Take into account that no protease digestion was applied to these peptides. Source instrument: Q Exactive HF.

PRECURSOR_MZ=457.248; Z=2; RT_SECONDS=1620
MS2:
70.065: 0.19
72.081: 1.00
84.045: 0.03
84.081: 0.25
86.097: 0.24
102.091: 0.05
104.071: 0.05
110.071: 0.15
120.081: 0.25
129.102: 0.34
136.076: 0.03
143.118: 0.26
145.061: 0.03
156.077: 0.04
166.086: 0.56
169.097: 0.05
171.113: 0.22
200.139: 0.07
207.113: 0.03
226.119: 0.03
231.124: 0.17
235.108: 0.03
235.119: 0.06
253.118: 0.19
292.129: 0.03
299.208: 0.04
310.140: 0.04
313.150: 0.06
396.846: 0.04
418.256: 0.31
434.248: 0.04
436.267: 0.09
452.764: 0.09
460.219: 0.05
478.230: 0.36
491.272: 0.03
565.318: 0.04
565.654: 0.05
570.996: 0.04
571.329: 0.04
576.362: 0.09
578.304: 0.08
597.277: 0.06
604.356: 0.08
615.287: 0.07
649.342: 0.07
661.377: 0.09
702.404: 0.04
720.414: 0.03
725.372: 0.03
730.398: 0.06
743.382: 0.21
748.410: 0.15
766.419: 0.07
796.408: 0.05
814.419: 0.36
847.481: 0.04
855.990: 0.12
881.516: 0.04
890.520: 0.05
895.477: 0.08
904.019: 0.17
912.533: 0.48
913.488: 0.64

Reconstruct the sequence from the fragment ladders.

At charge 2+, a precursor m/z of 457.248 gives a neutral mass of 912.481 Da.

For the y series, read from the C-terminus and start from water plus a proton (19.018):
y1 166.086: +147.068 = F
y2 253.118: +87.032 = S
y3 310.140: +57.022 = G
y5 478.230: +168.090 = maybe A + P; order not shown
y6 615.287: +137.057 = H
y7 743.382: +128.095 = K
y8 814.419: +71.037 = A
From the last y ion to the whole peptide (MH+): 99.07 = V

b ladder, read from the N-terminal end, beginning with a proton (1.007):
b2 171.113: +170.106 = maybe A + V, or G + L/I; order not shown
b3 299.208: +128.095 = K
b4 436.267: +137.059 = H
b6 604.356: +168.089 = maybe A + P; order not shown
b7 661.377: +57.021 = G
b8 748.410: +87.033 = S
Interval from the last b ion to the full peptide (MH+ less H2O): 147.07 = F

Sequence with mass gaps: VAKH[168.089]GSF.

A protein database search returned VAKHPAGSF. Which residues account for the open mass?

168.089 = PA (calculated 168.090)
Its calculated mass is 912.482 Da, and the precursor gives 912.481.

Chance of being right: 99%
Fragment assignments: 70.065 [immonium P], 72.081 [immonium V], 84.081 [immonium K-NH3], 110.071 [immonium H], 120.081 [immonium F], 143.118 [a2], 145.061 [internal-GS], 166.086 [y1], 169.097 [internal-PA], 171.113 [b2], 200.139 [internal-AK], 226.119 [internal-PAG], 235.108 [y2-H2O], 235.119 [internal-HP], 253.118 [y2], 292.129 [y3-H2O], 299.208 [b3], 310.140 [y3], 313.150 [internal-PAGS], 418.256 [b4-H2O], 434.248 [internal-AKHP], 436.267 [b4], 460.219 [y5-H2O], 478.230 [y5], 576.362 [a6], 597.277 [y6-H2O], 604.356 [b6], 615.287 [y6], 661.377 [b7], 720.414 [a8], 725.372 [y7-H2O], 730.398 [b8-H2O], 743.382 [y7], 748.410 [b8], 796.408 [y8-H2O], 814.419 [y8], 913.488 [p]